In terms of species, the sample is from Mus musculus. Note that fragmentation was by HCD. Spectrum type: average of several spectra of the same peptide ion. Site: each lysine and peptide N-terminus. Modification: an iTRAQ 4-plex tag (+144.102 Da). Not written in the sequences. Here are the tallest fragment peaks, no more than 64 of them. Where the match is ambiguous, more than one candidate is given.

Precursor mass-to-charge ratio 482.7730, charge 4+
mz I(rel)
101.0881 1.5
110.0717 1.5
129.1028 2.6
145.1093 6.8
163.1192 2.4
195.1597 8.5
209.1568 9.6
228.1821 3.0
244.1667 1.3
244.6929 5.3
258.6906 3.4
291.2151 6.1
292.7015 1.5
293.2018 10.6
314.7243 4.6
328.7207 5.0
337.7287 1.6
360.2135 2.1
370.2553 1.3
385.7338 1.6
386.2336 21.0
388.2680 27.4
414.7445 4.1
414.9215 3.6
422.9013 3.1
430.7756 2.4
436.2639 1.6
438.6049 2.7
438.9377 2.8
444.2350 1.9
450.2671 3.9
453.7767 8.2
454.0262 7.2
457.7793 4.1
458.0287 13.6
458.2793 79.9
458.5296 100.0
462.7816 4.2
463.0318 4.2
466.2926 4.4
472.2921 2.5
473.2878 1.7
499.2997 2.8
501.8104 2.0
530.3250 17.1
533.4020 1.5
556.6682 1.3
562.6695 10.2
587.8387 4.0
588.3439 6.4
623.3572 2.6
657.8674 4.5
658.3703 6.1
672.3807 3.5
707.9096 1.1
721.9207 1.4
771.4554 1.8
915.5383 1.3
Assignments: [(291.2151, "y1"), (388.2680, "y2"), (588.3439, "y4"), (430.7756, "y5^2"), (466.2926, "y6^2"), (501.8104, "y7^2"), (530.3250, "y8^2"), (587.8387, "y9^2"), (623.3572, "y10^2"), (209.1568, "b1^2"), (258.6906, "b2^2"), (370.2553, "y2-H2O"), (499.2997, "y3-H2O"), (457.7793, "y6-NH3^2"), (657.8674, "y11-H3PO4^2"), (293.2018, "b3-H3PO4^2"), (328.7207, "b4-H3PO4^2"), (771.4554, "b5-H3PO4"), (386.2336, "b5-H3PO4^2"), (414.7445, "b6-H3PO4^2"), (450.2671, "b7-H3PO4^2"), (721.9207, "b11-H3PO4^2"), (458.2793, "parent-H3PO4^4"), (473.2878, "internal KAE"), (145.1093, "tag ion"), (458.5296, "parent-H3PO4^4 M+1"), (658.3703, "y11-H3PO4^2 M+1")]
Best candidate: KVS(ph)ADGAAKAEPK (confidence 0.99)
Formula: C70[13C]12H143N20[15N]4O26P; Calculated mass: 1927.0627 Da; Explained intensity: 75%; Cleavages seen: 11 of 12; Protein: Non-histone chromosomal protein HMG-14 (Hmgn1, P18608); Protein positions: 5-17; Organism: Mus musculus